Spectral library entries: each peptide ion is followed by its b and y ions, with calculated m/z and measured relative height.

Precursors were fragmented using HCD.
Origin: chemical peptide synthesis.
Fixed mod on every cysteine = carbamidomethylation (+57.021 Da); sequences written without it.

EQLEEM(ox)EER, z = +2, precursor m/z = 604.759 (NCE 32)
838.325;100% y6+ | 175.119;73% y1+ | 709.282;69% y5+ | 951.409;67% y7+ | 580.240;53% y4+ |
258.108;46% b2+ | 304.162;34% y2+ | 433.204;33% y3+

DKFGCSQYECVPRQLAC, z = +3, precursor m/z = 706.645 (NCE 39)
179.048;100% y1+ | 744.382;75% y6+ | 250.086;18% y2+ | 244.129;14% b2+ | 1003.481;14% y8+ |
391.198;10% b3+ | 843.451;9% y7+ | 823.340;8% b7+ | 608.250;6% b5+ | 1132.524;5% y9+ |
448.219;4% b4+ | 986.404;3% b8+ | 647.329;3% y5+ | 695.282;3% b6+ | 1115.446;3% b9+ |
1295.587;2% y10+ | 814.353;1% b13++ | 736.303;1% b12++ | 878.383;1% b14++ | 372.695;1% y6++ |
1275.477;1% b10+

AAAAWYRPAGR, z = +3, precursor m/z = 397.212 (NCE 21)
524.278;100% y9++ | 488.759;27% y8++ | 559.796;24% y10++ | 453.241;19% y7++ | 143.081;15% b2+ |
360.201;5% y6++ | 214.119;4% b3+ | 400.230;2% y4+ | 285.156;1% b4+ | 278.669;1% y5++ |
175.119;1% y1+ | 395.703;1% b7++ | 471.235;1% b5+ | 200.619;1% y4++ | 232.140;1% y2+

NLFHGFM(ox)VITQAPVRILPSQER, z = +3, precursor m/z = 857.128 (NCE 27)
1029.562;100% y18++ | 512.262;60% b4+ | 998.574;60% y8+ | 228.134;49% b2+ | 375.203;46% b3+ |
175.119;39% y1+ | 1098.091;33% y19++ | 1001.051;28% y17++ | 927.517;27% y16++ | 1171.625;24% y20++ |
569.283;21% b5+ | 716.352;19% b6+

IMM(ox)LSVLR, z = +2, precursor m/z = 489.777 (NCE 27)
734.423;100% y6+ | 587.388;55% y5+ | 433.235;46% y7++ | 474.303;37% y4+ | 865.463;31% y7+ |
245.132;21% b2+ | 392.167;19% b3+ | 367.715;16% y6++ | 387.271;6% y3+ | 175.119;6% y1+ |
288.203;5% y2+ | 505.251;2% b4+ | 691.352;1% b6+ | 804.436;1% b7+ | 592.283;1% b5+

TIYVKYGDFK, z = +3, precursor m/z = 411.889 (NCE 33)
294.181;100% y2+ | 629.293;70% y5+ | 757.388;69% y6+ | 147.113;43% y1+ | 466.230;27% y4+ |
215.139;21% b2+ | 856.456;17% y7+ | 510.263;13% y8++ | 379.198;11% y6++ | 409.208;7% y3+ |
428.732;6% y7++ | 1019.520;2% y8+ | 378.202;2% b3+ | 566.805;2% y9++

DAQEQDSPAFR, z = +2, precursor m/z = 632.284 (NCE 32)
577.309;100% y5+ | 949.437;85% y8+ | 692.336;76% y6+ | 820.395;73% y7+ | 490.277;73% y4+ |
187.071;40% b2+ | 315.130;29% b3+ | 175.119;19% y1+ | 444.173;16% b4+ | 322.187;12% y2+ |
1077.496;8% y9+ | 393.224;7% y3+ | 572.231;2% b5+ | 539.252;2% y9++ | 410.701;1% y7++ |
774.290;1% b7+ | 687.258;1% b6+ | 289.158;1% y5++

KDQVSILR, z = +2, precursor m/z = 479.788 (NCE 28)
830.473;100% y7+ | 715.446;41% y6+ | 488.319;36% y4+ | 587.388;31% y5+ | 175.119;29% y1+ |
244.129;12% b2+ | 288.203;11% y2+ | 401.287;5% y3+ | 784.456;3% b7+ | 558.288;3% b5+

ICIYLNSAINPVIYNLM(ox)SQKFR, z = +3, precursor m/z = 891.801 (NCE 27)
274.122;100% b2+ | 1006.025;45% y17++ | 387.206;45% b3+ | 1144.099;38% y19++ | 1062.567;34% y18++ |
949.004;26% y16++ | 1200.641;25% y20++ | 550.269;25% b4+ | 869.969;21% y14++ | 813.427;19% y13++ |
756.406;19% y12++ | 1511.804;16% y12+ | 905.488;14% y15++ | 1202.599;13% y9+ | 864.428;12% b7+ |
1315.683;11% y10+ | 1625.847;9% y13+ | 663.353;8% b5+ | 1039.535;6% y8+ | 175.119;5% y1+ |
777.396;5% b6+ | 665.373;4% y5+ | 1280.656;4% y21++ | 322.187;4% y2+ | 812.408;4% y6+ |
925.492;3% y7+ | 658.345;2% y10++

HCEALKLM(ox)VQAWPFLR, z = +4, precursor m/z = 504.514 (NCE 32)
532.324;100% y4+ | 266.666;19% y4++ | 649.323;14% b11++ | 435.271;12% y3+ | 611.261;11% b5+ |
500.241;9% b8++ | 175.119;7% y1+ | 298.097;7% b2+ | 549.775;6% b9++ | 613.805;5% b10++ |
288.203;5% y2+ | 789.441;4% y6+ | 498.177;4% b4+ | 718.404;4% y5+ | 614.313;3% b15+++ |
426.723;3% b7++ | 427.139;2% b3+ | 495.244;2% b12+++ | 333.830;2% b8+++ | 739.356;1% b6+ |
742.363;1% b12++ | 582.305;1% y9++ | 359.705;1% y5++ | 852.440;1% b7+ | 433.218;1% b11+++ |
409.539;1% b10+++ | 999.475;1% b8+

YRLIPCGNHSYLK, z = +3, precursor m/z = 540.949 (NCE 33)
546.340;100% b4+ | 599.793;62% b10++ | 147.113;45% y1+ | 556.277;28% b9++ | 433.256;28% b3+ |
681.325;27% b11++ | 538.253;25% y9++ | 974.488;21% b8+ | 510.292;18% y4+ | 818.416;18% y7+ |
737.867;15% b12++ | 320.172;13% b2+ | 647.351;12% y5+ | 324.179;11% y5++ | 260.197;10% y2+ |
1075.499;10% y9+ | 978.446;9% y8+ | 322.200;8% b5++ | 860.445;7% b7+ | 423.260;6% y3+ |
761.394;5% y6+ | 803.423;5% b6+ | 409.711;4% y7++ | 489.727;2% y8++ | 381.201;2% y6++ |
273.674;2% b4++ | 651.337;2% y11++ | 1198.579;1% b10+ | 594.795;1% y10++ | 643.393;1% b5+ |
402.215;1% b6++ | 430.726;1% b7++ | 487.747;1% b8++

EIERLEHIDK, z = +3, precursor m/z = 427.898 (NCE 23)
520.280;100% y8++ | 568.291;58% b9++ | 512.283;29% y4+ | 147.113;28% y1+ | 256.645;27% y4++ |
576.822;27% y9++ | 455.759;21% y7++ | 375.224;21% y3+ | 262.140;10% y2+ | 454.235;8% b7++ |
243.134;8% b2+ | 641.325;5% y5+ | 528.278;5% b4+ | 510.777;4% b8++ | 377.708;4% y6++ |
770.404;3% b6+ | 321.166;2% y5++

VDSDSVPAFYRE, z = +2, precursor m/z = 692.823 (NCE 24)
782.383;100% y6+ | 603.262;12% b6+ | 504.194;10% b5+ | 215.103;10% b2+ | 417.162;6% b4+ |
1170.543;5% y10+ | 881.452;5% y7+ | 968.484;5% y8+ | 467.225;4% y3+ | 302.135;4% b3+ |
391.695;3% y6++ | 614.293;3% y4+ | 685.330;2% y5+ | 304.162;2% y2+ | 1083.510;2% y9+ |
1285.570;2% y11+ | 585.775;1% y10++ | 619.296;1% b11++ | 441.229;1% y7++ | 771.352;1% b8+ |
918.420;1% b9+ | 700.315;1% b7+ | 148.060;1% y1+ | 643.288;1% y11++ | 1237.585;1% b11+ |
1081.484;1% b10+

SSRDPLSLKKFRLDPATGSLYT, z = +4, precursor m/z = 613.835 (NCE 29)
120.066;100% y1+ | 686.376;49% b19+++ | 724.071;47% b20+++ | 548.646;27% b14+++ | 822.465;20% b14++ |
657.365;19% b18+++ | 778.425;18% b21+++ | 283.129;16% y2+ | 446.199;11% b4+ | 1029.061;11% b19++ |
638.358;10% b17+++ | 1085.603;10% b20++ | 955.541;7% y17++ | 856.452;7% b8+ | 985.545;5% b18++ |
906.510;5% b16++ | 597.312;5% y11++ | 743.368;4% b7+